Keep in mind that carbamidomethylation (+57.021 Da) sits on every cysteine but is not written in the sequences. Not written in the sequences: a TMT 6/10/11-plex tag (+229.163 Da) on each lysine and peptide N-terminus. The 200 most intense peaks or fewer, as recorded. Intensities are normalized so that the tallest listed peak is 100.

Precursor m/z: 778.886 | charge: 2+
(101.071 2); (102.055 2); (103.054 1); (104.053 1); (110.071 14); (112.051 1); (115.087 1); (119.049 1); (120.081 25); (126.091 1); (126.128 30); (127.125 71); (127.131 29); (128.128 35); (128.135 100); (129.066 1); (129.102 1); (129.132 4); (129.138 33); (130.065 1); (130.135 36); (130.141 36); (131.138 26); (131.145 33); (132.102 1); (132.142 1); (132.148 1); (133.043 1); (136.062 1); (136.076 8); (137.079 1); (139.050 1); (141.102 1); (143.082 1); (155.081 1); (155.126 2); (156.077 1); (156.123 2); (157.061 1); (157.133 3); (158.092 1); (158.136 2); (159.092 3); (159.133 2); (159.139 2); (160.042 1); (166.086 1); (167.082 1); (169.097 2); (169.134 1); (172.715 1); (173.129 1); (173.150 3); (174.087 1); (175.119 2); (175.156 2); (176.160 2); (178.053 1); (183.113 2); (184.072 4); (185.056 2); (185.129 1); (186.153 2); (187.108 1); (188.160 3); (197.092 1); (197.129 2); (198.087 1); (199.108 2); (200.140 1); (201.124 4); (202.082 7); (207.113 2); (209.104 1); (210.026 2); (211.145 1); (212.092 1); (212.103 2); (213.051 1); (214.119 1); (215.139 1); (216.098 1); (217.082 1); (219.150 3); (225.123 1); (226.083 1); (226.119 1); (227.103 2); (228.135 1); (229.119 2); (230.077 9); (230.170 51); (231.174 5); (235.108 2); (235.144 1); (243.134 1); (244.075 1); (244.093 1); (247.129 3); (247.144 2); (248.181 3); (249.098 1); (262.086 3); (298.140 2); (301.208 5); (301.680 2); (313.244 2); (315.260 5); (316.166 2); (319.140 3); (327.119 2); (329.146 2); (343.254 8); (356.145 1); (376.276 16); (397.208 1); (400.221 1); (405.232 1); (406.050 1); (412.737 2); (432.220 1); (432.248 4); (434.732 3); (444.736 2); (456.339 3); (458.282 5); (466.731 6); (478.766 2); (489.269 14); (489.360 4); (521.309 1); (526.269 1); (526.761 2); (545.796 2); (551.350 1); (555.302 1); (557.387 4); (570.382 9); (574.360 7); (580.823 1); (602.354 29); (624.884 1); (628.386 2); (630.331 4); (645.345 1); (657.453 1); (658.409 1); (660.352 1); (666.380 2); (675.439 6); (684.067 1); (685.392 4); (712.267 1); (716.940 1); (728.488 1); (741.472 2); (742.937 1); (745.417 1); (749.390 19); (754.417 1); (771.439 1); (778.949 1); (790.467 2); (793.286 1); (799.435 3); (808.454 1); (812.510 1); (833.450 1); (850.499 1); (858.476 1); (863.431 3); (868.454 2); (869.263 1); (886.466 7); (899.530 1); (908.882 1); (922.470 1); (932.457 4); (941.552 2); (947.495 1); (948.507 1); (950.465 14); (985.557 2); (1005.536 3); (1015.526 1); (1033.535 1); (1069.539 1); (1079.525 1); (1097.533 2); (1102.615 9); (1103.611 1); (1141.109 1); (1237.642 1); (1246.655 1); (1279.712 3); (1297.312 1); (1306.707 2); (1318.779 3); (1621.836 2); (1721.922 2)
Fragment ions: [(104.053, "Imm-M"), (120.081, "Imm-F"), (126.128, "tag reporter"), (127.125, "tag reporter"), (127.131, "tag reporter"), (128.128, "tag reporter"), (128.135, "tag reporter"), (129.132, "tag reporter"), (129.138, "tag reporter"), (130.135, "tag reporter"), (130.141, "tag reporter"), (131.138, "tag reporter"), (131.145, "tag reporter"), (132.102, "y1"), (132.142, "tag reporter 13C"), (132.148, "tag reporter 13C"), (229.119, "y2-18"), (230.170, "tag ion"), (231.174, "tag ion 13C"), (247.129, "y2"), (301.208, "b1"), (329.146, "internal VND"), (432.248, "b2"), (489.269, "b3"), (574.360, "a4"), (602.354, "b4"), (685.392, "b5-64"), (749.390, "b5"), (799.435, "b6-64"), (863.431, "b6"), (886.466, "b7-64"), (922.470, "a7"), (932.457, "b7-18"), (950.465, "b7"), (1033.535, "b8-64"), (1069.539, "a8"), (1079.525, "b8-18"), (1097.533, "b8")]
Putative peptide: AMGIM[+15.9949]NSFVNDI - firm
Theoretical neutral mass: 1555.7577 Da; Bond coverage: 10 of 11; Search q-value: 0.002

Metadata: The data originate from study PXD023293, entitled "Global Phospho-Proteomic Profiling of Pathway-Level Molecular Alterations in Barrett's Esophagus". Species sampled: Homo sapiens. Recorded for this sample: material: esophageal biopsy; multiplexed: Barrett's esophagus, paired adjacent normal and non-Barrett's control biopsies. Peptides were produced with trypsin as the protease. Analysis was carried out on Q Exactive HF-X. Charge deconvolution was applied to those fragments whose charge was readable.